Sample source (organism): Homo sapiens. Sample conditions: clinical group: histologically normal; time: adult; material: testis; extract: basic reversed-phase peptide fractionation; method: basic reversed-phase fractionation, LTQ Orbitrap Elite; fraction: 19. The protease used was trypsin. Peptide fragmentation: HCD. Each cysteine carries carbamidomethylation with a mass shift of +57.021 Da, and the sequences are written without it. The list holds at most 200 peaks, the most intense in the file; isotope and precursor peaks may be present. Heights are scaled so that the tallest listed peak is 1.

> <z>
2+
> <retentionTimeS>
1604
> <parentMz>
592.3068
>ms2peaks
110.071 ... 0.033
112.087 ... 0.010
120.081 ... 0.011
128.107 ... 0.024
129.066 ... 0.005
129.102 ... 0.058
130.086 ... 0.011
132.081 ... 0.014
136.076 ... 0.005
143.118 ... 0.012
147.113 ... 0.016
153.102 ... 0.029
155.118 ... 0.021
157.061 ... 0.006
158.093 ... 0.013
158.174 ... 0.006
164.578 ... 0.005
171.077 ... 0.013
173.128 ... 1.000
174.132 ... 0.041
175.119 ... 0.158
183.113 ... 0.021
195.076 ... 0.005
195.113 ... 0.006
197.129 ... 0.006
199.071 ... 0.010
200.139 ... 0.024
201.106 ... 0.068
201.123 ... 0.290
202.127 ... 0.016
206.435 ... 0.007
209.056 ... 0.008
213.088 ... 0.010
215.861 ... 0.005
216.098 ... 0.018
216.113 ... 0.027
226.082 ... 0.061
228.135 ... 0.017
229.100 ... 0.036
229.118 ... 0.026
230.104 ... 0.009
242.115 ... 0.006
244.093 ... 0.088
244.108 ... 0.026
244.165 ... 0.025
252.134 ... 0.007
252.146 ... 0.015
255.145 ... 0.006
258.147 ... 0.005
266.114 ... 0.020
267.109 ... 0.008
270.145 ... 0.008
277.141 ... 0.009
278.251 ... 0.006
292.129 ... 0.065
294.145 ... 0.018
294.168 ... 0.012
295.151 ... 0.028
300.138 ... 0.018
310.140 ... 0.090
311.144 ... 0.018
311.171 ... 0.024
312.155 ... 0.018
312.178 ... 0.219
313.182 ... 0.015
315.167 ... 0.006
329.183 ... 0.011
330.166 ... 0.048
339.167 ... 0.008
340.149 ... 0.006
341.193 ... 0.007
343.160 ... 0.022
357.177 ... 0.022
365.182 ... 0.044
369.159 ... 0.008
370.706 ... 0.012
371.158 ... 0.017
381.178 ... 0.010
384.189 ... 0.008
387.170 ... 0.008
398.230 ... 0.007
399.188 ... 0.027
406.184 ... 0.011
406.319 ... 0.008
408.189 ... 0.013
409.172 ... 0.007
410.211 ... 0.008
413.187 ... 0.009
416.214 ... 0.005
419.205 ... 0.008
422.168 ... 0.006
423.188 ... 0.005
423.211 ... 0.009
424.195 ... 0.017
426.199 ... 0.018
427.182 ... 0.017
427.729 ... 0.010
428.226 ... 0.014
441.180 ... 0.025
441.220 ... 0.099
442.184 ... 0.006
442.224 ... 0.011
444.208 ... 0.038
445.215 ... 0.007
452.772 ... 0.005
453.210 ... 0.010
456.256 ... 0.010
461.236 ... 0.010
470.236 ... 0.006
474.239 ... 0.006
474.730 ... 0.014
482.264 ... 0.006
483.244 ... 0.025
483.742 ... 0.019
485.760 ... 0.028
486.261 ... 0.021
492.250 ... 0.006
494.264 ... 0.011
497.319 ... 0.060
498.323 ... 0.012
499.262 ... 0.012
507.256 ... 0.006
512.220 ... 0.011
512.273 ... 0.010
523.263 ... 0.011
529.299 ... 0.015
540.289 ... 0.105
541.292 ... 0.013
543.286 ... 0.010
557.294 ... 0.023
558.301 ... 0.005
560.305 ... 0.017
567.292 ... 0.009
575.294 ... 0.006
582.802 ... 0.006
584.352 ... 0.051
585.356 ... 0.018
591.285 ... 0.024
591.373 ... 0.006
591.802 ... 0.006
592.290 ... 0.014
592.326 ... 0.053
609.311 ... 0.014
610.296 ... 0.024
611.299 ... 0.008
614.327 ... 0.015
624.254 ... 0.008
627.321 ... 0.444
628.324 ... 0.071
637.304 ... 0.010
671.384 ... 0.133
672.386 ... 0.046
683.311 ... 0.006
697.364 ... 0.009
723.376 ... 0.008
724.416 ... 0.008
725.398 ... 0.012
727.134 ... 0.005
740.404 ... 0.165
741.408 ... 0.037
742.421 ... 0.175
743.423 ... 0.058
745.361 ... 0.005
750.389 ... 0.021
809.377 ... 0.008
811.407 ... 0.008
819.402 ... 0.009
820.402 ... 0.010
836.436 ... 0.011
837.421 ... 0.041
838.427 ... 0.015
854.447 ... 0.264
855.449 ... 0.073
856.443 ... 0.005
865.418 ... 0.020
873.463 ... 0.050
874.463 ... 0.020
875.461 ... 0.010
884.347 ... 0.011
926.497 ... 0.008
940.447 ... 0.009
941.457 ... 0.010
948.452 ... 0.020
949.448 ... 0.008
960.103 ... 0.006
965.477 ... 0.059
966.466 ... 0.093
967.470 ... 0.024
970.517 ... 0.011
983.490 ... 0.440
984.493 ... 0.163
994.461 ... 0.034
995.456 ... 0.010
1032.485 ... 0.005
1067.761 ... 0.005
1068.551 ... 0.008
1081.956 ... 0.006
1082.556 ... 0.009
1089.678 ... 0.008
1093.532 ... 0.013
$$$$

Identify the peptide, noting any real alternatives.
TVENLSVEHR
Conf.: 0.99

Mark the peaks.
H immonium 110.071, R-NH3 immonium 112.087, y1-NH3 158.093, a2 173.128, a2 isotope 174.132, y1 175.119, b2-H2O 183.113, internal-NL-CO 200.139, b2 201.123, b2 isotope 202.127, internal-EN-CO 216.098, internal-EN-H2O 226.082, internal-NL 228.135, internal-VE 229.118, internal-EN 244.093, internal-EH 267.109, y2-H2O 294.168, y2-NH3 295.151, b3-H2O 312.155, y2 312.178, y2 isotope 313.182, internal-NLS 315.167, b3 330.166, internal-ENL-H2O 339.167, internal-VEN 343.160, internal-ENL 357.177, y6++ 370.706, a4 416.214, y3-H2O 423.211, y3-NH3 424.195, b4-H2O 426.199, b4-NH3 427.182, y7++ 427.729, y3 441.220, y3 isotope 442.224, b4 444.208, b4 isotope 445.215, internal-SVEH 453.210, y8-H2O++ 483.244, y8-H2O++ isotope 483.742, y8++ 492.250, y4-NH3 523.263, a5 529.299, y4 540.289, y4 isotope 541.292, b5 557.294, b5 isotope 558.301, y5-H2O 609.311, y5-NH3 610.296, y5-NH3 isotope 611.299, y5 627.321, y5 isotope 628.324, y6-NH3 723.376, y6 740.404, y6 isotope 741.408, y7-H2O 836.436, y7-NH3 837.421, y7-NH3 isotope 838.427, y7 854.447, y7 isotope 855.449, y8-H2O 965.477, y8-NH3 966.466, y8-NH3 isotope 967.470, y8 983.490, y8 isotope 984.493, y9 1082.556

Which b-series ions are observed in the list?
b2, b3, b4 and b5.

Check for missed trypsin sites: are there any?
No missed sites.

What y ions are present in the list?
y1, y2, y3, y4, y5, y6, y7, y8 and y9.

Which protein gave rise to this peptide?
Espin (ESPN, B1AK53), residues 326 to 335.